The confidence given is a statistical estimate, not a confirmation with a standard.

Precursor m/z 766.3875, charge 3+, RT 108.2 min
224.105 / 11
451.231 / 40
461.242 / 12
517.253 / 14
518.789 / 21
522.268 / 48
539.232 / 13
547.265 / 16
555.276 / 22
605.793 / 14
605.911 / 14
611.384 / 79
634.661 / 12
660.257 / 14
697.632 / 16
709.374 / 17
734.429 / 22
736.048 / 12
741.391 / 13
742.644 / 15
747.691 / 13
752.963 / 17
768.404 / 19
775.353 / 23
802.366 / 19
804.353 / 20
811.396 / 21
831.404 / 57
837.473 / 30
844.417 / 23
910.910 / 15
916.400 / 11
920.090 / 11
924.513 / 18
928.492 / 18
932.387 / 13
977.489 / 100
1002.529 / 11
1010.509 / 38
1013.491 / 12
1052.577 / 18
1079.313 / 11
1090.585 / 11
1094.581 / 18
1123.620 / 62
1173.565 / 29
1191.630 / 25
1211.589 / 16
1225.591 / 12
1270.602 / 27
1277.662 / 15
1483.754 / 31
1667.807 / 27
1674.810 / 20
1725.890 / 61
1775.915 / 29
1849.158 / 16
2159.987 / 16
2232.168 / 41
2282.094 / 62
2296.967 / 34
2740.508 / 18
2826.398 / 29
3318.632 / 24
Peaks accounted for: 451.231 y(3); 461.242 internal-LAFE; 522.268 y(4); 611.384 b(5); 831.404 b(14)^2+; 837.473 b(7); 924.513 b(8); 1010.509 y(8); 1052.577 b(9); 1123.620 b(10); 1173.565 y(9)
Suggested sequence: IRELVPESQAYM[Oxidation]DLLAFER with an M+1 precursor (confidence 90%)
Elemental formula: C102H162N26O32S
Precursor neutral mass: 2296.141 Da (M+1 peak)

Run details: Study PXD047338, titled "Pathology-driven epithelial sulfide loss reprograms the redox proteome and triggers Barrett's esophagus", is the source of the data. The origin of the sample is Homo sapiens. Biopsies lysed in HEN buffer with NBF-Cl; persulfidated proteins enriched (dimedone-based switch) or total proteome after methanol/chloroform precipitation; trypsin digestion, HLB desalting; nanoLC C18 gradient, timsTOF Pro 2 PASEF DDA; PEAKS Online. Proteolytic enzyme: trypsin. The data come from timsTOF Pro 2.